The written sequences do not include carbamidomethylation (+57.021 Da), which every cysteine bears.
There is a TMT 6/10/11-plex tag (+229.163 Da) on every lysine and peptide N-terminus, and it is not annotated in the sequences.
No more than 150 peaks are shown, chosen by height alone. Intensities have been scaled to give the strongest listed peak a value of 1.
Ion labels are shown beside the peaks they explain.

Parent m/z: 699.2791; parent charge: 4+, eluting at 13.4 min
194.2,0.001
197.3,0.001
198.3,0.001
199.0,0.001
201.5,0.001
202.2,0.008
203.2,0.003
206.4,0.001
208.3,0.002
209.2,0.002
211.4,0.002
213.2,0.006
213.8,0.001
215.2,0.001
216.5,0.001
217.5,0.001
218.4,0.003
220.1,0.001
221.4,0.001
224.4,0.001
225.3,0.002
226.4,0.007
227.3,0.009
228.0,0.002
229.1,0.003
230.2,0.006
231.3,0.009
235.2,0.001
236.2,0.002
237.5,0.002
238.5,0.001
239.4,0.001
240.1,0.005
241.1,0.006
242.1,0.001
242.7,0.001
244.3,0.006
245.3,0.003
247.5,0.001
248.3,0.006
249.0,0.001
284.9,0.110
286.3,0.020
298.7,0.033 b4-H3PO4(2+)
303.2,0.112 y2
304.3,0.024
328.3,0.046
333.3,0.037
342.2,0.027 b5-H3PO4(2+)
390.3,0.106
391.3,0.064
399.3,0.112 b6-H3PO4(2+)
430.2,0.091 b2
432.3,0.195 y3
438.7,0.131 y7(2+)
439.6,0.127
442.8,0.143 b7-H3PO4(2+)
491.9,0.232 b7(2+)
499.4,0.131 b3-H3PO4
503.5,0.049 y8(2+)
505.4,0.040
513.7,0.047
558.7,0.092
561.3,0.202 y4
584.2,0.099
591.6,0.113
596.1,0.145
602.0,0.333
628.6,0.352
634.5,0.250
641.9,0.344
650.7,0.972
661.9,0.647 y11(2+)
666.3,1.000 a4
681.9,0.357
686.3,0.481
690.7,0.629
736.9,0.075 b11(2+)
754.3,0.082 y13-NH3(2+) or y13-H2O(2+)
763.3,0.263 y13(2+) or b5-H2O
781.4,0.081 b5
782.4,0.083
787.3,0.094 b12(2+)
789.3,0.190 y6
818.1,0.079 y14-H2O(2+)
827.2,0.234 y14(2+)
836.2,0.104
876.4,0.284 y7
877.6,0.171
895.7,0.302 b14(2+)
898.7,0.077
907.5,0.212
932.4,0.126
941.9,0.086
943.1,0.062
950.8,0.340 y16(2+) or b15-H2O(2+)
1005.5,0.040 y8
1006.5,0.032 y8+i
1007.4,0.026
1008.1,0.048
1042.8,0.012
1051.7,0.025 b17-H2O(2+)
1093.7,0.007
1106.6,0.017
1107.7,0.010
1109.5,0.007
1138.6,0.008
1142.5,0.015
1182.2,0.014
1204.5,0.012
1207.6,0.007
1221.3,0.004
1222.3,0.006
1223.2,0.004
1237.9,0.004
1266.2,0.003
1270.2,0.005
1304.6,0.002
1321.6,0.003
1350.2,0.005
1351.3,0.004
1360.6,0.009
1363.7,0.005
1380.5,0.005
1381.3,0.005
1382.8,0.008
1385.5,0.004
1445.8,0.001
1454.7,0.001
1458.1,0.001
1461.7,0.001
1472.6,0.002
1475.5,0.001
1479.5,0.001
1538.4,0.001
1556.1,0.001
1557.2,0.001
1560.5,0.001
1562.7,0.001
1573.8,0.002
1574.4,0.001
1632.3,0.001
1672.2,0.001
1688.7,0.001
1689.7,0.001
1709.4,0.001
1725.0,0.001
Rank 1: EAS(+79.97)PSNSCQDSTDTESNNEEQR
Assignment confidence: highly likely
Molecular formula: C100[13C]4H166N32[15N]O53PS | Calculated monoisotopic mass: 2793.0872 Da | Mass error: +0.0 ppm | Backbone bonds with an ion: 12 of 21 | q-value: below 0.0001 | Taxon: Homo sapiens | Residues whose order the peaks leave open: E1-A2, S3-S5, N6-S7, Q9-S11, D13-T14, Q21-R22

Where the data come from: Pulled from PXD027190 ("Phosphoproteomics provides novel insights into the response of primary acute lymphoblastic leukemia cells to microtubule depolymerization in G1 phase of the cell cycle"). Sample organism: Homo sapiens. Sample details: strain: ALL-5 primary acute lymphoblastic leukemia cells; material: cells (G1 phase, elutriated); health: acute lymphoblastic leukemia; medium: Iscove's Modified Dulbecco's Medium with supplements; extract: phosphopeptide enriched (TiO2 and Fe-NTA). Protease used: trypsin. The spectra were recorded on Orbitrap Fusion Lumos. Fragment tolerance: 0.5 m/z.